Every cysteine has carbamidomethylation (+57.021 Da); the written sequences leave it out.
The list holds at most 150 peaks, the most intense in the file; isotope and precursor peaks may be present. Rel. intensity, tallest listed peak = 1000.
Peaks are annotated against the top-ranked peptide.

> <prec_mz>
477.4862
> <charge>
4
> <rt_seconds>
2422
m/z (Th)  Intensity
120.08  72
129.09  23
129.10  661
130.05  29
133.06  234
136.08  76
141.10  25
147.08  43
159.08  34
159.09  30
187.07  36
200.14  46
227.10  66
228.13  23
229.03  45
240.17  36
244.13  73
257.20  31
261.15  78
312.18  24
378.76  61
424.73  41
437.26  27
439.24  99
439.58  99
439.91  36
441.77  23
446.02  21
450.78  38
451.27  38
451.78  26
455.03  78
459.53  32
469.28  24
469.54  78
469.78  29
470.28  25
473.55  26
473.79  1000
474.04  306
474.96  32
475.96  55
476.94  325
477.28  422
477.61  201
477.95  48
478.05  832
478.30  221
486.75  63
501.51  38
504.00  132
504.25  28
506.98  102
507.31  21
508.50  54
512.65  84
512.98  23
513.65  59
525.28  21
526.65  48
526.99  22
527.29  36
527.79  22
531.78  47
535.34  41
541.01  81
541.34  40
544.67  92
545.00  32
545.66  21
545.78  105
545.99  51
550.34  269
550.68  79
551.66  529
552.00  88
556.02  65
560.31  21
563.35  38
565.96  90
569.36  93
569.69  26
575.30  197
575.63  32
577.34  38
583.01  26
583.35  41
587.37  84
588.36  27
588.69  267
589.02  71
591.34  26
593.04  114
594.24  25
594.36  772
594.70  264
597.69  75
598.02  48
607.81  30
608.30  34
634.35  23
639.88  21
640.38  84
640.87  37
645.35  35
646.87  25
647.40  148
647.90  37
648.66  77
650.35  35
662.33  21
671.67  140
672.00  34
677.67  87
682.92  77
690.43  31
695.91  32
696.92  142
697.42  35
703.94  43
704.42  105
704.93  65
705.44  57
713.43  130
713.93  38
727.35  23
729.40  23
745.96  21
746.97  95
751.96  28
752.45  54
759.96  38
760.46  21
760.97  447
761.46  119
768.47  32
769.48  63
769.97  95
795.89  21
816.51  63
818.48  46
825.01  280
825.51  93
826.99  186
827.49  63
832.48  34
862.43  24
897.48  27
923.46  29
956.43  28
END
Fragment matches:
mz,ion
257.20,b2 +KK
129.10,b2(2+)
527.79,b9(2+)
607.81,b10(2+) +C
795.89,b13(2+) +FND
187.07,y2-17
240.17,b2-17
120.08,immonium F
Ranked matches: {"KKPVRVCDACFNDLQG": 0.55}

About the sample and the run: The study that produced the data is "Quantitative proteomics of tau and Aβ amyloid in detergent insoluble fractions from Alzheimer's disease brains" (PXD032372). The sample was prepared from Homo sapiens. Recorded for this sample: material: frontal cortex; clinical group: Alzheimer's disease. Protease for the digest: Lys-N. The peptide ions were fragmented by HCD; the mass spectrometer was Orbitrap Eclipse.